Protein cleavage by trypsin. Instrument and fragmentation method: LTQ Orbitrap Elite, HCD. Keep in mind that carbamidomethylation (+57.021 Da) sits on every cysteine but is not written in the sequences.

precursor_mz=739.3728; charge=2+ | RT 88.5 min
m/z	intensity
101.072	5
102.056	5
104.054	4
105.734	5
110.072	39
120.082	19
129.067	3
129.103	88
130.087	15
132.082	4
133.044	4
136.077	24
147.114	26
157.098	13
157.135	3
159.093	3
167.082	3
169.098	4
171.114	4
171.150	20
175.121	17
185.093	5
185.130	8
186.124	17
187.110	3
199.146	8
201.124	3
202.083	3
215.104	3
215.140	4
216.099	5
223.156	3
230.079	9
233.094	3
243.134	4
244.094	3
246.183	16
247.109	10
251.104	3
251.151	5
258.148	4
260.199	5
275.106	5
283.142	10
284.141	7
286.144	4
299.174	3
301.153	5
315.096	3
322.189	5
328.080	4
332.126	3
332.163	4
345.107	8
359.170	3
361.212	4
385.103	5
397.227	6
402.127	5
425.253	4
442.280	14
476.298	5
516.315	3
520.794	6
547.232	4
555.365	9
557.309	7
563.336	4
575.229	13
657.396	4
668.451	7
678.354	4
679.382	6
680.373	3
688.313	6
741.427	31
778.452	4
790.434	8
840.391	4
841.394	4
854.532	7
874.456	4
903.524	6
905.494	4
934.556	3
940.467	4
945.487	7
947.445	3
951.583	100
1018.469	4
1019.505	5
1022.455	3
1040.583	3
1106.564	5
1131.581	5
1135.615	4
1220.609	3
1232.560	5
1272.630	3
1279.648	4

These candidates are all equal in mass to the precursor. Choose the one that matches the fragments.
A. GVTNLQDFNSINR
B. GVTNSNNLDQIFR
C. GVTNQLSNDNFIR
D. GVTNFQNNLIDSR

Option B. Count the b and y ions that match: 5 for A, 9 for B, 5 for C and 5 for D.

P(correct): 0.90
Peak labels:
101.072	immonium Q
120.082	immonium F
129.103	a2
157.098	b2
175.121	y1
258.148	b3
322.189	y2
563.336	y4
678.354	y5
905.494	y7
1106.564	y9
1220.609	y10